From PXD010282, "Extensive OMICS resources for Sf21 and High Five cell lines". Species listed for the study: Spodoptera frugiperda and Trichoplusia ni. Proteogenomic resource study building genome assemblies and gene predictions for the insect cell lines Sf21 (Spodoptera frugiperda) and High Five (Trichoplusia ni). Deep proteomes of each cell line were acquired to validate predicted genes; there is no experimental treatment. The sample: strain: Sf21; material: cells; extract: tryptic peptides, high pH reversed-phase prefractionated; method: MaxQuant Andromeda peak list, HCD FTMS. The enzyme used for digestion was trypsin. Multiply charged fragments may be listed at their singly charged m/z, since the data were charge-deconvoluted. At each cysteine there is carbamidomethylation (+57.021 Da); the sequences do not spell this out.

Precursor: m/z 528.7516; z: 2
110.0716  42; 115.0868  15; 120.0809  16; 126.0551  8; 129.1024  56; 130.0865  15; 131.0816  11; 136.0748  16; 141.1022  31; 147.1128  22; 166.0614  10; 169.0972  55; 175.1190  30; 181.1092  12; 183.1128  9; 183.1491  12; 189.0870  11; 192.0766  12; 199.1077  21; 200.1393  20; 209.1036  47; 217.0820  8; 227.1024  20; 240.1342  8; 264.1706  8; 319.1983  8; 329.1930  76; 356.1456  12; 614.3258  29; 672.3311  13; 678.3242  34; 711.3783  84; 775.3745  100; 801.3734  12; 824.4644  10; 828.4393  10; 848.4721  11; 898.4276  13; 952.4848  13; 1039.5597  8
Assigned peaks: 329.1930 y3; 175.1190 y1; 898.4276 y8; 672.3311 y6; 801.3734 y7; 131.0816 a2
Assignment: SAPEEVDPGR - 99%
Formula: C43H69N13O18
Calculated monoisotopic mass: 1055.4884 Da
Error: +0.3 ppm
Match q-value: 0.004
Residues whose order the peaks leave open: S1-A2, E5-D7, P8-G9